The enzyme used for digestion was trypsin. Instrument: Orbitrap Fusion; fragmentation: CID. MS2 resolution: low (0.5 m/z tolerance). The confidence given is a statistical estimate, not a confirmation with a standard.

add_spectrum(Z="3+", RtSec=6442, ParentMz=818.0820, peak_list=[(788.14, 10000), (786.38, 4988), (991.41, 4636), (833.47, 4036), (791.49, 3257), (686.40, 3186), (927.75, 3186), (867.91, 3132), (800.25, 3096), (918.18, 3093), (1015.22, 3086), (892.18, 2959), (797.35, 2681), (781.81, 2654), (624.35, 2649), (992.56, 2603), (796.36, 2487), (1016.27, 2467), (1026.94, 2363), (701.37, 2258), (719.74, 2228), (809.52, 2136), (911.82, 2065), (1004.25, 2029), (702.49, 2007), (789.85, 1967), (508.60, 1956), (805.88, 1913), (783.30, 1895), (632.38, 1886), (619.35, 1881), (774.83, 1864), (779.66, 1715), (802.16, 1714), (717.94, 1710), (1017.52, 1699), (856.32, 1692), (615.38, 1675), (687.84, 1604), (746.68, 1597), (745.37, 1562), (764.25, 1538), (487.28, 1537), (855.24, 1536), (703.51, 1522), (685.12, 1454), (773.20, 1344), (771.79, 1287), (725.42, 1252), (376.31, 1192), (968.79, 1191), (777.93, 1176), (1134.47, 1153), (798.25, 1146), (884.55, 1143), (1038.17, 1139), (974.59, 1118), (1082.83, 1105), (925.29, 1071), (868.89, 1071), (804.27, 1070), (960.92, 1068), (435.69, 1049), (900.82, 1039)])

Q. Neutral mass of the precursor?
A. 2451.224 Da; that is (m/z − 1.00728) times 3.

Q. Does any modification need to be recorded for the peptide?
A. Yes, specifically a TMT 6/10/11-plex tag on the N-terminus and oxidation on M19.

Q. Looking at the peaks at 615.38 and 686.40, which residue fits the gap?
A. The match is alanine (A): gap 71.02, residue mass 71.04.

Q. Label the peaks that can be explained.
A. 619.35 is y5 | 918.18 is y8 | 1015.22 is y9 | 487.28 is b3 | 615.38 is b4 | 686.40 is b5 | 867.91 is b15++ | 1082.83 is b19++ | 796.36 is b6-H2O | 991.41 is b8-NH3 | 992.56 is b8-NH3 M+1 | 1016.27 is y9 M+1

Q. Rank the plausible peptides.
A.
* (tmt)-AGEQAQPPGDQEPEAVLAM(ox)LR: 0.99

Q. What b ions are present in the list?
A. b3, b4, b5, b15 and b19.

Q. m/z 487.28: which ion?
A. At m/z 487.28: b3, corresponding to the first 3 residues (AGE), charge 1+.

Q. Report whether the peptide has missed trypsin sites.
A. None were missed.

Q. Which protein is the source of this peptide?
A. Integrator complex assembly factor BRAT1 (BRAT1, Q6PJG6), residues 757 to 777.